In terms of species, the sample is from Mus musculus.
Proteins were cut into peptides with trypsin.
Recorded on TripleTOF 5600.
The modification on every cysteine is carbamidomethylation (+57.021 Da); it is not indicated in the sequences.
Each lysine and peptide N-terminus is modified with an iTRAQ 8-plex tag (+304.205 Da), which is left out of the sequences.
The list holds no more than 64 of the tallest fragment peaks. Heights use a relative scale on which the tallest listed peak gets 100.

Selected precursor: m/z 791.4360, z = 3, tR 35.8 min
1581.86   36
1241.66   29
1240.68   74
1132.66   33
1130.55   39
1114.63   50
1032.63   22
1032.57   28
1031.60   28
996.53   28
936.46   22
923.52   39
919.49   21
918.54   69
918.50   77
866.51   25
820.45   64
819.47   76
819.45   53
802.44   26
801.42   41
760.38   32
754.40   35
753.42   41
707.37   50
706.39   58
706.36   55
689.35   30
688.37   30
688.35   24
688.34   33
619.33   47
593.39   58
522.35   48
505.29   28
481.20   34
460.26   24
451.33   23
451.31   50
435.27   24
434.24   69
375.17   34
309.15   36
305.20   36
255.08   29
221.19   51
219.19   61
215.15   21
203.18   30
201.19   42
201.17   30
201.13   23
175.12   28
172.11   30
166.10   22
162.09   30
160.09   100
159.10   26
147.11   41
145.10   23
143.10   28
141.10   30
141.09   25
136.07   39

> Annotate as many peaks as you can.
522.35 → y2
593.39 → y3
753.42 → y4
866.51 → y5
923.52 → y6
1240.68 → y9
505.29 → b2
619.33 → b3
706.36 → b4
819.45 → b5
918.54 → b6
1031.60 → b7
1132.66 → b8
688.35 → b4-H2O
689.35 → b4-NH3
1114.63 → b8-H2O
375.17 → internal-PGYG
136.07 → immonium Y

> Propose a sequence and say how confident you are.
EANSIVITPGYGLCAAK
Match confidence: firm, 99%
Lower-ranked matches: none in contention